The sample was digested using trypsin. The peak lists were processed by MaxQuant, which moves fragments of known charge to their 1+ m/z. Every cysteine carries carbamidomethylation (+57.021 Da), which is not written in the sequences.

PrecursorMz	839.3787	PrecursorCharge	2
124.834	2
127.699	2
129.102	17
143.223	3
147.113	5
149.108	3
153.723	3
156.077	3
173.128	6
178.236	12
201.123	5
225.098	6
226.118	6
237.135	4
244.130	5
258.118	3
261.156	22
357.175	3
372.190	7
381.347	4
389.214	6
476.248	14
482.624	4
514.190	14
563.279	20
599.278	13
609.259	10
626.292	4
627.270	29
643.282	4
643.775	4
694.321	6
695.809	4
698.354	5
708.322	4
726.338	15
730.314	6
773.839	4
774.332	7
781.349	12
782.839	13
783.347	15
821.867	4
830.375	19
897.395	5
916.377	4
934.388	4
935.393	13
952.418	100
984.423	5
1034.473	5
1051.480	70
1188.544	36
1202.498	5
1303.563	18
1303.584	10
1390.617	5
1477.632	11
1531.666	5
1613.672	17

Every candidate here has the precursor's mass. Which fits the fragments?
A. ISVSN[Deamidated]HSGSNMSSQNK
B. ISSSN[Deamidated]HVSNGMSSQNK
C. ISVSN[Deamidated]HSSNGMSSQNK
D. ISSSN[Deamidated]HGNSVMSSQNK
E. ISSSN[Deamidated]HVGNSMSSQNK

Option E.

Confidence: confident
Annotated peaks:
129.102 y_1-H2O
147.113 y_1
173.128 a_2
201.123 b_2
237.135 int(HV)
244.130 y_2-NH3
261.156 y_2
357.175 b_4-H2O
372.190 y_3-NH3
389.214 y_3
476.248 y_4
563.279 y_5
599.278 a_6
609.259 b_6-H2O
627.270 b_6
643.282 y_12-H2O++
643.775 y_12-NH3++
694.321 y_6
695.809 y_13++
708.322 b_7-H2O
726.338 b_7
730.314 y_14-H2O++
773.839 y_15-H2O++
774.332 y_15-NH3++
781.349 y_7
782.839 y_15++
783.347 y_15++ 13C
830.375 parent-H2O++
897.395 b_9
934.388 y_9-H2O
935.393 y_9-NH3
952.418 y_9
984.423 b_10
1034.473 y_10-NH3
1051.480 y_10
1188.544 y_11
1202.498 b_12
1303.563 y_12
1390.617 y_13
1477.632 y_14
1531.666 b_15